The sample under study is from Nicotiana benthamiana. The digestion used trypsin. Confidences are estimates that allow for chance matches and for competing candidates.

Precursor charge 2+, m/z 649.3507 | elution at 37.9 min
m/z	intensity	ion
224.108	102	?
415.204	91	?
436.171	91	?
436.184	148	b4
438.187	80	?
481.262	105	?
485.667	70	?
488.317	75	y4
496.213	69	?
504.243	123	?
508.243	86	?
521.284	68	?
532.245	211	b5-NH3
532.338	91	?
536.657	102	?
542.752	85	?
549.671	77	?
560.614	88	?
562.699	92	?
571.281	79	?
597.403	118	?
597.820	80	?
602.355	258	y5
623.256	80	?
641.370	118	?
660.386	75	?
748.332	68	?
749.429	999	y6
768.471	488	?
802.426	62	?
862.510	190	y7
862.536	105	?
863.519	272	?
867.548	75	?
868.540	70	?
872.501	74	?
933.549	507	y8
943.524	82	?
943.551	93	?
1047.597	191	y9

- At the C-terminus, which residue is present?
  Arginine, symbol R.

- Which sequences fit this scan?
  SYNALFNVITR
Estimated confidence: very high
Next best: none found

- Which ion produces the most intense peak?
  m/z 749.429 represents y6, namely the last 6 residues (FNVITR), charge 1+.

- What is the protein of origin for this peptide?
  Pentatricopeptide repeat-containing protein At2g37230 (LOC104231527, A0A1U7X7H5, Nicotiana sylvestris), residues 185 to 195 (other genes whose proteins hold it: 1).

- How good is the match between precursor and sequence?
  The calculated value is m/z 649.3486, and the resulting error is +3.2 ppm.

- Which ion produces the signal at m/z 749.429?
  m/z 749.429 = y6; the last 6 residues (FNVITR), charge 1+.